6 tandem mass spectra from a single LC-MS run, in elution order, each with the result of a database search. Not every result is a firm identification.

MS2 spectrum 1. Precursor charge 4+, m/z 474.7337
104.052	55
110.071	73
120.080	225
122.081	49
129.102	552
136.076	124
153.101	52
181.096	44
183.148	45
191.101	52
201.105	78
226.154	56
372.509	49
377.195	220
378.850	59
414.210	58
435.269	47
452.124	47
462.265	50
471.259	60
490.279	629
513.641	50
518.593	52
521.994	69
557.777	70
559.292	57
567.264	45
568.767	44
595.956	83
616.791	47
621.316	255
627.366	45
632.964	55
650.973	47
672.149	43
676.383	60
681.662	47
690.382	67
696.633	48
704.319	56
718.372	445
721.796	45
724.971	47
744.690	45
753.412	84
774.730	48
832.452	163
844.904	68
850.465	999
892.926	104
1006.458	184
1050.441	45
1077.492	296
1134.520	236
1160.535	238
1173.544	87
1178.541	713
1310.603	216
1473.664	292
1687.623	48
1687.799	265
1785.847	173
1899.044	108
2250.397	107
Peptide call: KPMSQM[Oxidation]RMATPMLMRA
Est. probability: 0.40
Other possibilities: KPM[Oxidation]SQMRMATPMLMRA - 0.35; KPMSQMRM[Oxidation]ATPMLMRA - 0.10
The site of the modification is ambiguous.
Precursor neutral mass: 1894.906 Da
Peak labels (top candidate): 104.052 Imm-M; 226.154 b2; 377.195 y3; 490.279 y4; 621.316 y5; 718.372 y6; 1006.458 b8; 1077.492 b9; 1160.535 b10-H2O; 1178.541 b10

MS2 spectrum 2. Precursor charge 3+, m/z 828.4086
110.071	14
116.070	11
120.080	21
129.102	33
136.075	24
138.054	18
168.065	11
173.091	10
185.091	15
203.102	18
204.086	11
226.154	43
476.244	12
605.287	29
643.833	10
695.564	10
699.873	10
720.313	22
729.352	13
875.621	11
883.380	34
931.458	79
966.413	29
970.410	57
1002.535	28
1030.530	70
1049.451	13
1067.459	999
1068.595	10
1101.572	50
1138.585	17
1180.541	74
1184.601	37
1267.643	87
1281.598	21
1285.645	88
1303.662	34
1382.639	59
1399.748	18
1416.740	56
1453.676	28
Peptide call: FPKPPSYNVATTLPSYDEAERT
Est. probability: 0.99
Mods: none
Precursor error: +0.9 ppm
Share of listed intensity explained: 86%
Cleavages seen: 11 of 21
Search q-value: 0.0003
Protein match: Nedd4 family interacting protein 1 (NDFIP1, A0A3Q1MAX3)
Location: 70-91
Precursor neutral mass: 2482.204 Da
Peak labels: 120.080 Imm-F; 136.075 Imm-Y; 173.091 AT internal; 185.091 PS internal; 203.102 TT internal; 226.154 PK internal; 476.244 y4; 605.287 y5; 699.873 b13-H2O 2+; 720.313 y6; 883.380 y7; 931.458 b8; 970.410 y8; 1002.535 a9; 1030.530 b9; 1049.451 y9-H2O; 1067.459 y9; 1101.572 b10; 1180.541 y10; 1184.601 b11-H2O; 1281.598 y11; 1285.645 b12-H2O; 1303.662 b12; 1382.639 y12; 1416.740 b13; 1453.676 y13

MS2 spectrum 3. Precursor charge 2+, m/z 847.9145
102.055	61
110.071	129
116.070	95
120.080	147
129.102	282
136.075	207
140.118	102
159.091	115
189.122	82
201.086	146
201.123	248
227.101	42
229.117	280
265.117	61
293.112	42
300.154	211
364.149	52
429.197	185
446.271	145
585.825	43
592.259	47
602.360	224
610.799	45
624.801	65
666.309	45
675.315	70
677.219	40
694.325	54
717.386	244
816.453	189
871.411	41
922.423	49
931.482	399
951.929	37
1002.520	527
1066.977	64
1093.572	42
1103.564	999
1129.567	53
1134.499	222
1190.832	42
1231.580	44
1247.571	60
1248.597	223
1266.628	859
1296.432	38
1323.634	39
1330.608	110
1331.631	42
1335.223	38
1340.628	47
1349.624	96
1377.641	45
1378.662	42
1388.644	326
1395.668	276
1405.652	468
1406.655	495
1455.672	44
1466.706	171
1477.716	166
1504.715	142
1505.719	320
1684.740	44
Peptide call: DLAEYTADVDGVGTLR
Est. probability: 0.99
Mods: none
Precursor error: -0.9 ppm
Share of listed intensity explained: 54%
Cleavages seen: 10 of 15
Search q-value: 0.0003
Protein match: GDP-mannose 4,6 dehydratase (GMDS, A0AAA9TUZ6)
Location: 119-134
Precursor neutral mass: 1693.814 Da
Peak labels: 102.055 Imm-E; 136.075 Imm-Y; 201.086 AE internal; 201.123 a2; 229.117 b2; 265.117 YT internal; 293.112 EY internal; 300.154 b3; 364.149 AEY internal; 429.197 b4; 446.271 y4; 592.259 b5; 602.360 y6; 717.386 y7; 816.453 y8; 931.482 y9; 1002.520 y10; 1103.564 y11; 1266.628 y12; 1395.668 y13; 1466.706 y14

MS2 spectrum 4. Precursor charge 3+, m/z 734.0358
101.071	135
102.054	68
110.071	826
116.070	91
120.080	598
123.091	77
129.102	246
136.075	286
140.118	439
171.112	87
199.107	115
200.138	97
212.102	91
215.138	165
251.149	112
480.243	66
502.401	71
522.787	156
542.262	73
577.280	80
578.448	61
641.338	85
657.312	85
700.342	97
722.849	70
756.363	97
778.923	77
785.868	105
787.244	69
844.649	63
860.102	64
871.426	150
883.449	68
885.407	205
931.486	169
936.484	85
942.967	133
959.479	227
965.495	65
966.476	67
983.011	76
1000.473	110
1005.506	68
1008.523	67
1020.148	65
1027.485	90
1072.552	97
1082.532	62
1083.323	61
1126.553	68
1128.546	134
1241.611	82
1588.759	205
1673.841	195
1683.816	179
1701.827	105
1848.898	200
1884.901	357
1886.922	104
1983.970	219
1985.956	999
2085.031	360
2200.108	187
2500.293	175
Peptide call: TPEDQKFILQEDGSLFHVP
Est. probability: 0.99
Mods: none
Precursor error: +0.4 ppm
Share of listed intensity explained: 52%
Cleavages seen: 9 of 18
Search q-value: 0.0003
Protein match: Polypeptide N-acetylgalactosaminyltransferase (GALNT12, A0A3Q1N2Q7)
Location: 596-614
Precursor neutral mass: 2199.086 Da
Peak labels: 101.071 Imm-Q; 102.054 Imm-E; 110.071 Imm-H; 116.070 y1; 120.080 Imm-F; 171.112 a2; 199.107 b2; 215.138 y2; 480.243 b8 2+; 722.849 b12 2+; 785.868 b14-H2O 2+; 871.426 y8; 931.486 a8; 959.479 b8; 1000.473 y9; 1241.611 y11; 1673.841 a15; 1683.816 b15-H2O; 1701.827 b15; 1848.898 b16; 1983.970 y17-H2O; 1985.956 b17; 2085.031 b18

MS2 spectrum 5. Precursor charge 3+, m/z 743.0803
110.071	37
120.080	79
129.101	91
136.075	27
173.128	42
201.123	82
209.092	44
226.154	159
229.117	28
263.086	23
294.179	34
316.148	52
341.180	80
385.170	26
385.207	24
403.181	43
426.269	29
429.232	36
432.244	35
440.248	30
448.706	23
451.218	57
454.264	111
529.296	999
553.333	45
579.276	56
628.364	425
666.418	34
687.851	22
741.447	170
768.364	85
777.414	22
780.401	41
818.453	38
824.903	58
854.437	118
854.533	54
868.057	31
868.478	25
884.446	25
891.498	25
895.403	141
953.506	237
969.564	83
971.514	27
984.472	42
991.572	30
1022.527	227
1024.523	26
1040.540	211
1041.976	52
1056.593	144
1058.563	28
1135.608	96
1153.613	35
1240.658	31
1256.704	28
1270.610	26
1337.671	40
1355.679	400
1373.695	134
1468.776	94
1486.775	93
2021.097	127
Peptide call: EPIEQKFVSISDLLVPKDLG
Est. probability: 0.90
Mods: none
Precursor error: +1.9 ppm
Share of listed intensity explained: 75%
Cleavages seen: 8 of 19
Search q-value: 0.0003
Protein match: Rab GDP dissociation inhibitor beta (GDI2, P50397)
Location: 374-393
Precursor neutral mass: 2226.219 Da
Peak labels: 120.080 Imm-F; 173.128 SI-CO internal; 201.123 SI internal; 209.092 b2-H2O; 226.154 PK internal; 229.117 DL internal; 316.148 ISD internal; 341.180 PKD internal; 403.181 SISD internal; 429.232 ISDL internal; 432.244 y4; 440.248 VPKD internal; 451.218 b4-H2O; 454.264 PKDL internal; 529.296 y5; 579.276 b5-H2O; 628.364 y6; 741.447 y7; 854.437 b7-H2O; 854.533 y8; 953.506 b8-H2O; 969.564 y9; 971.514 b8; 1040.540 b9-H2O; 1056.593 y10; 1153.613 b10-H2O; 1240.658 b11-H2O; 1256.704 y12; 1355.679 b12-H2O; 1373.695 b12; 1468.776 b13-H2O; 1486.775 b13; 2021.097 b18-H2O

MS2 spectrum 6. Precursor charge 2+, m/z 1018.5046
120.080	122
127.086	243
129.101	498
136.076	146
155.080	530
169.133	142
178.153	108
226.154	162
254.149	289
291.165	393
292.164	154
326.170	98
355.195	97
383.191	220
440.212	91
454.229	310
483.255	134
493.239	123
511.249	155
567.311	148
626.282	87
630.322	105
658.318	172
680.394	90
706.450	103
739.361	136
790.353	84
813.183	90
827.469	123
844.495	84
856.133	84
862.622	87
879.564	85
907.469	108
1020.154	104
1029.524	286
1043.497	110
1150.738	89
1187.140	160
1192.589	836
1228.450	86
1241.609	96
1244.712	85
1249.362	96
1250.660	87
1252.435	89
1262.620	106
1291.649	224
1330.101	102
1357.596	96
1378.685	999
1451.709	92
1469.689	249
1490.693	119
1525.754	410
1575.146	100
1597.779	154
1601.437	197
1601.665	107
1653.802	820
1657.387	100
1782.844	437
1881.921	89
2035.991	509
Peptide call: GPVEGAFSVYSDFLLYKSG
Est. probability: 0.99
Mods: none
Precursor error: +0.4 ppm
Share of listed intensity explained: 69%
Cleavages seen: 14 of 18
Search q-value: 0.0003
Precursor neutral mass: 2034.995 Da
Peak labels: 120.080 Imm-F; 127.086 a2; 136.076 Imm-Y; 155.080 b2; 226.154 a3; 254.149 b3; 291.165 y3; 292.164 YK internal; 326.170 PVE internal; 355.195 a4; 383.191 b4; 440.212 b5; 454.229 y4; 483.255 a6; 493.239 b6-H2O; 511.249 b6; 567.311 y5; 630.322 a7; 658.318 b7; 680.394 y6; 827.469 y7; 1029.524 y9; 1192.589 y10; 1291.649 y11; 1378.685 y12; 1469.689 b14; 1525.754 y13; 1653.802 y15; 1782.844 y16; 1881.921 y17; 2035.991 parent

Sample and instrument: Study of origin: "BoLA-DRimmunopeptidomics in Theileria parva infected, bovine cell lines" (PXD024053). The sample is from Bos taurus. The peptides under study were measured in the absence of a protease digestion step.